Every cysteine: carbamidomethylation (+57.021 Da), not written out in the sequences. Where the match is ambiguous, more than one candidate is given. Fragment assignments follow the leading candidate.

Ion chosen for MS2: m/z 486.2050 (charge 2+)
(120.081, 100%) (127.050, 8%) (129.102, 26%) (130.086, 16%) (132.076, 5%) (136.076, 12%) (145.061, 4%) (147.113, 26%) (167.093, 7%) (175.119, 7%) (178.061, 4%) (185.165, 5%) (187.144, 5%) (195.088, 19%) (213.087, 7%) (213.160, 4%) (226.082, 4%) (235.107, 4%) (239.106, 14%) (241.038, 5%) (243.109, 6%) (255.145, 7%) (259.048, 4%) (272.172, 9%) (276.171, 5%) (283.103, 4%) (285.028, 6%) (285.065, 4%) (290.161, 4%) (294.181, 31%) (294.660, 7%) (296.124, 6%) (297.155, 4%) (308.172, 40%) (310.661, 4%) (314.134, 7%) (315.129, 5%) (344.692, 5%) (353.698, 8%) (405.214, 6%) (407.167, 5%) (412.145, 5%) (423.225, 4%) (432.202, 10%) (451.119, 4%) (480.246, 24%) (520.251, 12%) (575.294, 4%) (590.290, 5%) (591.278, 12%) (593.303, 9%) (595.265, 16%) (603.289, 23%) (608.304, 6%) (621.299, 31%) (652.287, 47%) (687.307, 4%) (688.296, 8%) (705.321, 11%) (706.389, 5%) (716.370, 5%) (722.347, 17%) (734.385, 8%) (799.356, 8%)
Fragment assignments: {"120.081": "imm F", "652.287": "y5", "595.265": "y4", "136.076": "imm Y", "432.202": "y3", "272.172": "y2", "799.356": "y6", "175.119": "y1", "255.145": "y2-NH3", "145.061": "a2"}
Top hit: GDFGYCPR (99%)
Molecular formula: C42H58N12O13S
Calculated mass: 970.3967 Da
Intensity explained: 30%
Protein match: Casein kinase II subunit beta (CSNK2B, P67870)
Observed mass: 970.395 Da
Termini: one end was not made by the enzyme

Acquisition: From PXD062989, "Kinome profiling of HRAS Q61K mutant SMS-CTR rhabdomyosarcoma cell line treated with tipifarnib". The analysed material came from Homo sapiens. Recorded for this sample: strain: SMS-CTR; material: rhabdomyosarcoma cell line; genotype: HRAS Q61K mutant; extract: multiplexed kinase inhibitor bead enrichment. The digesting enzyme was trypsin. Fragmentation was carried out by HCD, with Q Exactive HF as the instrument.